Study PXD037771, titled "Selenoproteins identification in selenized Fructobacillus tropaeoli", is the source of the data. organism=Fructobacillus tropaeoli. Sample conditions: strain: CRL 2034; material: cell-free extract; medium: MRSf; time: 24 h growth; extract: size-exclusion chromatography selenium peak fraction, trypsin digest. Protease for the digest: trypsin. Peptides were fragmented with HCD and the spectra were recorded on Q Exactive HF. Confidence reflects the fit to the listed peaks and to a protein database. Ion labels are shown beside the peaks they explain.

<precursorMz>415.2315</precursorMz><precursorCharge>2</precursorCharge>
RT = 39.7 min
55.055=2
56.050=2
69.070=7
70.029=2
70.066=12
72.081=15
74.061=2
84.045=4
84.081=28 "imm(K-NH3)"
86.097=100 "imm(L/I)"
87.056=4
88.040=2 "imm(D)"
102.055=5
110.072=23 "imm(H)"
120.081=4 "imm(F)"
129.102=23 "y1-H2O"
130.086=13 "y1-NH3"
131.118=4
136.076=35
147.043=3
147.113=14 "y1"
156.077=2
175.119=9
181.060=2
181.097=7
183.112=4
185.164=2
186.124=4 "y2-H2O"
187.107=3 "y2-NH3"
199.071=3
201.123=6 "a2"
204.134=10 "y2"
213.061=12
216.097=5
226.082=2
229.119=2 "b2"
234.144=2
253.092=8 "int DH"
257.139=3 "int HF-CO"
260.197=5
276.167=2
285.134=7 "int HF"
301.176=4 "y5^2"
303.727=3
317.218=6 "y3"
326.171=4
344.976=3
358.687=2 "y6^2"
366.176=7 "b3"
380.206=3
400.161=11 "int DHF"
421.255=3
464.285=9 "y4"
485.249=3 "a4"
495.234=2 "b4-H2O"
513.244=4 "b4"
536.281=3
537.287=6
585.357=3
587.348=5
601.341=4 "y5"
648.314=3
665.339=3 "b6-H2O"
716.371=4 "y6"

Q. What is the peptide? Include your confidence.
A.
1) IDHFLGK | 0.99

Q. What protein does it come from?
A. Glucose-6-phosphate 1-dehydrogenase (zwf, A0ABN9YYD4), residues 176 to 182.

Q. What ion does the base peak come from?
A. For m/z 86.097, the assignment is imm(L/I): the immonium ion of leucine or isoleucine.

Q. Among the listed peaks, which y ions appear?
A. y1, y2, y3, y4, y5 and y6.